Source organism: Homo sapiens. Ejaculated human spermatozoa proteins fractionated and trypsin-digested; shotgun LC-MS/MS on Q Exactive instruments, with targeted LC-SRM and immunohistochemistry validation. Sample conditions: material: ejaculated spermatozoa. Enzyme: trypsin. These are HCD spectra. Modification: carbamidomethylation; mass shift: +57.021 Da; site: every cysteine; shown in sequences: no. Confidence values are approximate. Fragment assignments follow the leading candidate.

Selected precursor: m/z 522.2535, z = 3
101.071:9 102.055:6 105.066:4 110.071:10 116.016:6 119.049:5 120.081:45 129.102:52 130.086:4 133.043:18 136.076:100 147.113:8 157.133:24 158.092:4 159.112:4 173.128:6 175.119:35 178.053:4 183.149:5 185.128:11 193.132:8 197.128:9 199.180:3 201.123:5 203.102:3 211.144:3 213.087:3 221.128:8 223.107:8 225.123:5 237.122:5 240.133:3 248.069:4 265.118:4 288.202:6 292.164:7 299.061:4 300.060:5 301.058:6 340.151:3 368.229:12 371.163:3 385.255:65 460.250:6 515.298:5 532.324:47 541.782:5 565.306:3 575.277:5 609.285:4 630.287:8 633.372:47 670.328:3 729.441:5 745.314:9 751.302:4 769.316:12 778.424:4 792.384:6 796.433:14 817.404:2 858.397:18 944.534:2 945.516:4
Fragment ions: 175.119 -> y(1) +R, 288.202 -> y(2) +L, 385.255 -> y(3) +P, 193.132 -> y(3)²⁺, 532.324 -> y(4) +F, 633.372 -> y(5) +T, 796.433 -> y(6) +Y, 292.164 -> b(2) +YK, 609.285 -> b(5) +ETS, 769.316 -> b(6) +C, 158.092 -> y(1)-NH3, 368.229 -> y(3)-NH3, 515.298 -> y(4)-NH3, 778.424 -> y(6)-H2O, 751.302 -> b(6)-H2O, 183.149 -> internal PL-CO, 211.144 -> internal PL, 237.122 -> internal YT-CO, 248.069 -> internal SC, 265.118 -> internal YT, 102.055 -> imm. E, 120.081 -> imm. F, 133.043 -> imm. C(cam), 136.076 -> imm. Y
Top candidate: YKETSCYTFPLR
Chance of being right: 98%
Modifications: only the fixed ones
Formula: C71H105N17O21S
Monoisotopic mass: 1563.7392 Da
Error: -0.3 ppm
Backbone bonds with an ion: 8 of 11
Species: Homo sapiens
Observed mass: 1563.739 Da